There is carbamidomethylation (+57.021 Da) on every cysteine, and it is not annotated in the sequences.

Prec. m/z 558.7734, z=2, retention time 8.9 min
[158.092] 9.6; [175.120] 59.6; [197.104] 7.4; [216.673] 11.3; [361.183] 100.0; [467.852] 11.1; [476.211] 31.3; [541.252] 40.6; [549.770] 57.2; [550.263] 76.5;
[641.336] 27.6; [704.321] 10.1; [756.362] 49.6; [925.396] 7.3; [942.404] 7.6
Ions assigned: 158.092 y1-NH3, 175.120 y1, 361.183 y3, 476.211 y4, 549.770 precursor-H2O 2+, 550.263 precursor-NH3 2+, 641.336 b6, 704.321 y6, 756.362 b7, 925.396 b9-NH3
Top candidate: QAGRLDDGER, probability 0.90
Modified residues: none; Theoretical neutral mass: 1115.5319 Da; From protein: Aspartyl/glutamyl-tRNA(Asn/Gln) amidotransferase subunit B (gatB, Q0RDI4); Residues: 262-271; Observed mass: 1115.532 Da

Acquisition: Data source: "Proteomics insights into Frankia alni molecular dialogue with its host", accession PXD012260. The specimen is from Frankia alni ACN14a. Sample details: strain: ACN14a. Protein digestion was performed with trypsin. Run on Q Exactive.